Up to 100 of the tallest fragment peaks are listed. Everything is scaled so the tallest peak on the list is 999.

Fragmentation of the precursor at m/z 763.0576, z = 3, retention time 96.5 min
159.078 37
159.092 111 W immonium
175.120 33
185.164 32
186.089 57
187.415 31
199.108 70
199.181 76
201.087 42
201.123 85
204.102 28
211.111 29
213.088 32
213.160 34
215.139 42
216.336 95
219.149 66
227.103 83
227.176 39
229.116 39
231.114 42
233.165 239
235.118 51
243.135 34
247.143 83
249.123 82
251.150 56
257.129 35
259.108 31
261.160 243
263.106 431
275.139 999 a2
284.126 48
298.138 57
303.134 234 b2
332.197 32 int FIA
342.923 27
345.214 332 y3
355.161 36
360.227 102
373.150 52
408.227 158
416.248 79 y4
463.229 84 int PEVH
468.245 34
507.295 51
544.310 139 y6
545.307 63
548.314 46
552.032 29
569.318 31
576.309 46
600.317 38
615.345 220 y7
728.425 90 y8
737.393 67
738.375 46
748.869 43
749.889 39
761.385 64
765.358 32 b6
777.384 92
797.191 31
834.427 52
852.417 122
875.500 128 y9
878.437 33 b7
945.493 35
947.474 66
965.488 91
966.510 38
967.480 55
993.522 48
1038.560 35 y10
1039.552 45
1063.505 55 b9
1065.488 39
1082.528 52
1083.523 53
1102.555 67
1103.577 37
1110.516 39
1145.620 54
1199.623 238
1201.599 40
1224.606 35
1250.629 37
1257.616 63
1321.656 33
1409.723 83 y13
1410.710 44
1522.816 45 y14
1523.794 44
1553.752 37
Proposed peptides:
1) [+26.0157]-EFPEVHLGQWYFIAGAAPTK | 90%
Mods: an acetaldehyde adduct on the N-terminus
Theoretical neutral mass: 2286.1473 Da
Precursor mass error: +1.6 ppm
Explained intensity: 36%
Cleavages seen: 11 of 19
Protein's organism: Homo sapiens
Neutral mass: 2286.151 Da
Order taken from the database: E1-F2, P3-H6, G8-Q9, G15-A16, P18-K20

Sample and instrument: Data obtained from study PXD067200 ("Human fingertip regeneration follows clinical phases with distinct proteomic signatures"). Sample: Homo sapiens. Sample details: material: wound fluid; clinical group: fingertip amputation wound; treatment: silicone finger cap. The digest was prepared with trypsin. The spectra were recorded on Q Exactive HF.